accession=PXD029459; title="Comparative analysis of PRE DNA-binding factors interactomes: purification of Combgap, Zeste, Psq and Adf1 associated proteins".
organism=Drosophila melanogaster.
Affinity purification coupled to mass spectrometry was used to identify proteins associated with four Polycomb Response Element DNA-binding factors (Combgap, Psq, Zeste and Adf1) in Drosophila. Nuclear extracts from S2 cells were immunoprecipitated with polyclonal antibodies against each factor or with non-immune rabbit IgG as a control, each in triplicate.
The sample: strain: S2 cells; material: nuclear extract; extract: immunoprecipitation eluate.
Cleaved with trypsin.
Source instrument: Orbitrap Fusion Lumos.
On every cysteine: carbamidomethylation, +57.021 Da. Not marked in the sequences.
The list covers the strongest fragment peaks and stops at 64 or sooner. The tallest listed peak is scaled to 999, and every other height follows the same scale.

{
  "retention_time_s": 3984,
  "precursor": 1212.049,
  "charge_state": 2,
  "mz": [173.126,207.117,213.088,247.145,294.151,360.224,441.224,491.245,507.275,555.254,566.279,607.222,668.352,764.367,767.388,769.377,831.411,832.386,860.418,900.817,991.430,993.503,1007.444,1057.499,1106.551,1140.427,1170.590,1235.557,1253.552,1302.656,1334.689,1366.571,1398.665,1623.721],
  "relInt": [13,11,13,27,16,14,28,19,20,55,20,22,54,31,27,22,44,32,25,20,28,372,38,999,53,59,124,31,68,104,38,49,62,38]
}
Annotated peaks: 294.151: y2 +M[Oxidation]K, 441.224: y3 +F, 555.254: y4 +N, 668.352: y5 +L, 831.411: y6 +Y, 1057.499: y8 +PE, 1170.590: y9 +I, 764.367: y12(2+) +EDL, 247.145: b2 +VF, 360.224: b3 +I, 1140.427: b9, 993.503: y8-CH4SO
First choice: VFIM[Oxidation]DNCEDLIPEYLNFM[Oxidation]K (near certain)
Formula: C108H163N23O34S3
Matched intensity: 71%
Bond coverage: 11 of 18
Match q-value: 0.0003
From protein: Heat shock protein 83 (Hsp83, P02828)
Residues: 353-371
Species: Drosophila melanogaster
Residues whose order the peaks leave open: V1-F2, M4-C7, E8-D9, P12-E13, M18-K19